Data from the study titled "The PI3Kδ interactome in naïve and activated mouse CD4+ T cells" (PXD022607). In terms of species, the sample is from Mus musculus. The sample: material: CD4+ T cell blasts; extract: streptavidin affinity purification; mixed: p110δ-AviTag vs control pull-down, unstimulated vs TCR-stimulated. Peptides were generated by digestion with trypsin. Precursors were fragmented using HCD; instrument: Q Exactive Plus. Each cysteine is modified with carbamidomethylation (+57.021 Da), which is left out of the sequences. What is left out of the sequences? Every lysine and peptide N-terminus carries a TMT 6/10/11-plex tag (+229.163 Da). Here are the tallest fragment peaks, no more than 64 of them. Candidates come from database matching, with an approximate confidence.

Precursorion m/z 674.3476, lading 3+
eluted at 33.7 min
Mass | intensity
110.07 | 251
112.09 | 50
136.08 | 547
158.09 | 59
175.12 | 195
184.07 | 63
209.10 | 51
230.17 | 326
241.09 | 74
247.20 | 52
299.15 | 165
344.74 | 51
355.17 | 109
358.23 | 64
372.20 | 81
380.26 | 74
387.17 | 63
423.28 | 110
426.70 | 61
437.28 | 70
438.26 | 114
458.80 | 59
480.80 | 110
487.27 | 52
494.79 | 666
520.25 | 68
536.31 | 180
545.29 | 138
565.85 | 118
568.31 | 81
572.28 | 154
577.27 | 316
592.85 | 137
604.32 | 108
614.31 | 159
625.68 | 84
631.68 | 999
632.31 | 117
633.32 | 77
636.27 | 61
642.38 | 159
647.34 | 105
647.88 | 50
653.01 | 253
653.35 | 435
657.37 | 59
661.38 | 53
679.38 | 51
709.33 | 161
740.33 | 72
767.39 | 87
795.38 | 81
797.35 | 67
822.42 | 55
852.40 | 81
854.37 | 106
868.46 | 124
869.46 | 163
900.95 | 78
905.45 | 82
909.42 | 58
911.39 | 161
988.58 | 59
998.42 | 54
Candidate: KTANDM(ox)IHAENM(ox)R - 99%
Calculated mass: 2020.0236 Da; Mass error: -1.3 ppm; Explained intensity: 36%; Organism: Mus musculus; Precursor neutral mass: 2020.021 Da
Marked peaks: 494.79 [b5(2+)]; 653.35 [parent-64(3+) iso1]; 230.17 [intact tag]; 653.01 [parent-64(3+)]; 110.07 [immonium H]; 175.12 [y1]; 709.33 [y6-64]; 572.28 [y5-64]; 355.17 [y6-64(2+)]; 372.20 [y3-64]; 568.31 [b6(2+)]; 380.26 [b3(2+)]; 437.28 [b4(2+)]; 387.17 [y6(2+)]; 636.27 [y5]; 988.58 [b5]; 158.09 [y1-17]; 822.42 [y7-64]; 344.74 [b2(2+)]; 112.09 [immonium R-17]